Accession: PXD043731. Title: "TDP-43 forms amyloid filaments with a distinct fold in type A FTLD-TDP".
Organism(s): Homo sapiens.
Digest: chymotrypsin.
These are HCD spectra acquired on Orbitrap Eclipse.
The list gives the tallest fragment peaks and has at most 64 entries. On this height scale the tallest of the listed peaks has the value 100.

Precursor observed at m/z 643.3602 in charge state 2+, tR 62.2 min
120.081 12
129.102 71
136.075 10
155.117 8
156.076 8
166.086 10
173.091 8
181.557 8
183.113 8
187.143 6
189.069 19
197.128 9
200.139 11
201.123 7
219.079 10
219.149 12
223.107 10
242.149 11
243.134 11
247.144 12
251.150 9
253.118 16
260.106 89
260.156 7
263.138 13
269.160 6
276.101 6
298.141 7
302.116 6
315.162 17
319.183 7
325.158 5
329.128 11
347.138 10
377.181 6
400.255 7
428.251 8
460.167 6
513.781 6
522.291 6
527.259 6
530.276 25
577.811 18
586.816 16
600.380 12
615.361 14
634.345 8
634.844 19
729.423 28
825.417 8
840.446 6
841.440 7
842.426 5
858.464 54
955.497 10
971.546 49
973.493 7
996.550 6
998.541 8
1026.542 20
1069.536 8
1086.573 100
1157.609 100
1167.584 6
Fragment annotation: 260.156: y2+ +QL | 600.380: y5+ +RLA | 729.423: y6+ +E | 858.464: y7+ +E | 971.546: y8+ +I | 1086.573: y9+ +D | 1157.609: y10+ +A | 200.139: b2+ +KA | 315.162: b3+ +D | 428.251: b4+ +I | 842.426: b7+ +EER | 1026.542: b9+ +LA | 513.781: b9++ | 577.811: b10++ +Q | 242.149: y2-H2O+ | 243.134: y2-NH3+ | 840.446: y7-H2O+ | 841.440: y7-NH3+ | 1069.536: y9-NH3+ | 183.113: b2-NH3+ | 298.141: b3-NH3+ | 400.255: a4+ | 634.345: p-H2O++ | 634.844: p-NH3++
Proposed peptides:
- KADIEERLAQL (secure)
Precursor mass error: +1.6 ppm
Backbone bonds with an ion: 9 of 10
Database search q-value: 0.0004
Observed mass: 1284.706 Da
Termini: one end was not made by the enzyme